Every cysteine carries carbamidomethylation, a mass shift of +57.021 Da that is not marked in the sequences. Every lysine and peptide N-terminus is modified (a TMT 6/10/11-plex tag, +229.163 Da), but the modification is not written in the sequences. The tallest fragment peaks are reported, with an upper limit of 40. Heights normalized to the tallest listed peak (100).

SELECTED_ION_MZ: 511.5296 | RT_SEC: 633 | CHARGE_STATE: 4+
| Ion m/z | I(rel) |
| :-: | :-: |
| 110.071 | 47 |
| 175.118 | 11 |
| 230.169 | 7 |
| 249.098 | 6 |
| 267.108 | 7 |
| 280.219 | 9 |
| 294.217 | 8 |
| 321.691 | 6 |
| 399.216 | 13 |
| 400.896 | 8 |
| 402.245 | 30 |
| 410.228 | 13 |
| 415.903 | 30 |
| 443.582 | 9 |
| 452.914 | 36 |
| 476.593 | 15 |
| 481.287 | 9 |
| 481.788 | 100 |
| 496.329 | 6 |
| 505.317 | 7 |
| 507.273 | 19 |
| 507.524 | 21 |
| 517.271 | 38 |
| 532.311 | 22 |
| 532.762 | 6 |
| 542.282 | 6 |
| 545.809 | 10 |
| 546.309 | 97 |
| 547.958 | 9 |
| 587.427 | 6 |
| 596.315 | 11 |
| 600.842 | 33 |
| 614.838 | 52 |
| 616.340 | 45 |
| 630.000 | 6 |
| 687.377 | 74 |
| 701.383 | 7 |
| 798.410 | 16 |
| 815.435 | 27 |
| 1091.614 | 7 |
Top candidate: KPYDEHQAVDVQR
Estimated confidence: very high, 99%
Elemental formula: C84[13C]8H145N23[15N]2O27; Precursor mass error: -2.8 ppm; Share of listed intensity explained: 80%; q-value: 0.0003; Protein match: HMG box domain-containing protein (CTHT_0009550, G0S0C7); Position in protein: 282-294; Organism: Chaetomium thermophilum; Neutral mass: 2042.089 Da; Order not fixed by the main ion series: P2-D4, V11-Q12
Interpreted peaks: 481.788 [b4(2+)]; 546.309 [b5(2+)]; 687.377 [y6]; 614.838 [b6(2+)]; 110.071 [imm. H]; 616.340 [y5]; 517.271 [y4]; 452.914 [b7(3+)]; 402.245 [y3]; 815.435 [y7]; 507.524 [parent-NH3(4+) iso1]; 507.273 [parent-NH3(4+)]; 798.410 [y7-NH3]; 476.593 [b8(3+)]; 399.216 [y7-H2O(2+)]; 410.228 [b6(3+)]; 175.118 [y1]; 547.958 [b10(3+)]; 294.217 [b1(2+)]; 267.108 [EH internal]; 230.169 [whole tag]; 1091.614 [b5]; 249.098 [EH-H2O internal]; 587.427 [b1]; 532.762 [y9-NH3(2+)]

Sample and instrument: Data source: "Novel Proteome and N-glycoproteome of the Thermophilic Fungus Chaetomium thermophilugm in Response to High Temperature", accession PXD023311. Species of origin: Thermochaetoides thermophila. Experimental condition: strain: CGMCC 3.17990; material: mycelium; medium: CCM medium; time: 3 days growth; temperature: 30, 50 and 55 °C mixed in one TMT set; fraction: 12. The sample was digested using trypsin. Instrument and fragmentation method: Q Exactive Plus, HCD.